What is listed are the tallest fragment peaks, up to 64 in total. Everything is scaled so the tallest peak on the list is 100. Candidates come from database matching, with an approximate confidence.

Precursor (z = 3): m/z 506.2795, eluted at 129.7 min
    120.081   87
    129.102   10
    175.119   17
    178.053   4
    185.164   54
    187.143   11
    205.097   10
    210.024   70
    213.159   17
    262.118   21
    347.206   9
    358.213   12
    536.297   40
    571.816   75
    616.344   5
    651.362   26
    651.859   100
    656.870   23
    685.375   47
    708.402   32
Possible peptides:
  FGGLAGAIDEGRVVR [firm, 99%]
Calculated mass: 1515.8158 Da | Mass error: +0.6 ppm | Intensity explained: 50% | Bonds covered: 7 of 14 | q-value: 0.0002 | From protein: Delta-aminolevulinic acid dehydratase (hemB, Q88IT6) | Location: 283-297 | Observed mass: 1515.817 Da | Order not fixed by the main ion series: G6-D9, E10-V14
Explained peaks: 120.081 is immonium F | 175.119 is y1 | 205.097 is b2 | 262.118 is b3 | 358.213 is y6++ | 536.297 is y10++ | 571.816 is y11++ | 656.870 is y13++ | 685.375 is y14++

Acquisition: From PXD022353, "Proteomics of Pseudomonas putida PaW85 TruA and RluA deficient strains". The sample material stems from Pseudomonas putida KT2440. Conditions of this sample: strain: PaW85 (KT2440 isogenic); material: whole cells; genotype: wild type; medium: M9 glucose + casamino acids; time: mid-log phase. The protein sample was treated with trypsin for digestion. Spectra from LTQ Orbitrap XL.